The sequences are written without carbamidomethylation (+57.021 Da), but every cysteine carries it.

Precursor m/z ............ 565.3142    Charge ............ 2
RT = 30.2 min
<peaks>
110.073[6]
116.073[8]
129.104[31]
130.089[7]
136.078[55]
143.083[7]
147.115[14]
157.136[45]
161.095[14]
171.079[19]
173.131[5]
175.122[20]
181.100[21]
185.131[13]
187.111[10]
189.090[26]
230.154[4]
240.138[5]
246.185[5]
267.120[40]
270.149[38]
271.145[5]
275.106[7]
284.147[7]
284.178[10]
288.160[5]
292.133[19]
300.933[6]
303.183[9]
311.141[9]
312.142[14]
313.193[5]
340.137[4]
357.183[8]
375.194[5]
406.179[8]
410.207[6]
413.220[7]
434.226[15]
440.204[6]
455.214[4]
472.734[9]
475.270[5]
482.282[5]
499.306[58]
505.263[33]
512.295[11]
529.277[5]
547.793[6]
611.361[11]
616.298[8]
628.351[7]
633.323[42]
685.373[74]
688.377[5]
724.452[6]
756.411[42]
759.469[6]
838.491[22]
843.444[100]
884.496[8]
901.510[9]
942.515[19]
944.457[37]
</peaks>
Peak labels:
147.115 → y1
284.178 → y2
413.220 → y3
512.295 → y4
611.361 → y5
724.452 → y6
838.491 → y7
292.133 → b2
406.179 → b3
129.104 → y1-H2O
130.089 → y1-NH3
475.270 → y8-NH3^2+
275.106 → b2-NH3
110.073 → Imm-H
136.078 → Imm-Y
Peptide: YQNLVVEHK, 90%
Modified residues: none
Chemical formula: C51H80N14O15
Theoretical neutral mass: 1128.5928 Da
Precursor error: +18.7 ppm
Matched intensity: 20%
Backbone bonds with an ion: 7 of 8
Stretches of unproven order: Y1-Q2

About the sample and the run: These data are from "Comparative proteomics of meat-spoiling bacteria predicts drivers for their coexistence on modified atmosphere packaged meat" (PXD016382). Experimental condition: material: bacterial cells; medium: meat simulation medium; time: exponential growth phase. enzyme=trypsin. These are HCD spectra acquired on Q Exactive HF-X.